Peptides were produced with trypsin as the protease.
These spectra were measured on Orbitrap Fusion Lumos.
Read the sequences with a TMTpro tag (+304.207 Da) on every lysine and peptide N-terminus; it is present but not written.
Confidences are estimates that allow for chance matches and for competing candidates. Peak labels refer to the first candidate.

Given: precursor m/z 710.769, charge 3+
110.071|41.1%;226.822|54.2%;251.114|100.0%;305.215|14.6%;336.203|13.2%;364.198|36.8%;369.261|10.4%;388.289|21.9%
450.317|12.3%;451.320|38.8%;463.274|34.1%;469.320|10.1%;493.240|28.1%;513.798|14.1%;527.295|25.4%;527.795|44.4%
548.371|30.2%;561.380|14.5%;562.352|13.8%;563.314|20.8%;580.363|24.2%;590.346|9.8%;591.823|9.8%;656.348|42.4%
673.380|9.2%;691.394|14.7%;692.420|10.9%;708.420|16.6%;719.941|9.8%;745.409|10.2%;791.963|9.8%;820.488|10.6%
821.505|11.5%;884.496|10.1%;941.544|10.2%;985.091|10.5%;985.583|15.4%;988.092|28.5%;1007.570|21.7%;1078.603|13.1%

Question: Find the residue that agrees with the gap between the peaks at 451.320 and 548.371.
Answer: A gap of 97.051 fits proline (P), residue mass 97.053.

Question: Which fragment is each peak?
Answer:
451.320,y1
548.371,y2
692.420,y4
369.261,b1^2
469.320,b3^2
561.380,b5^2
719.941,b8^2
791.963,b10^2
305.215,whole tag

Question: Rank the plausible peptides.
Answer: KVTIATESGSPK, probability 99%

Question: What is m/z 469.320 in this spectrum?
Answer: m/z 469.320 is b3^2: the first 3 residues (KVT), charge 2+.

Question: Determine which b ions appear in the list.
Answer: b1, b3, b5, b8 and b10.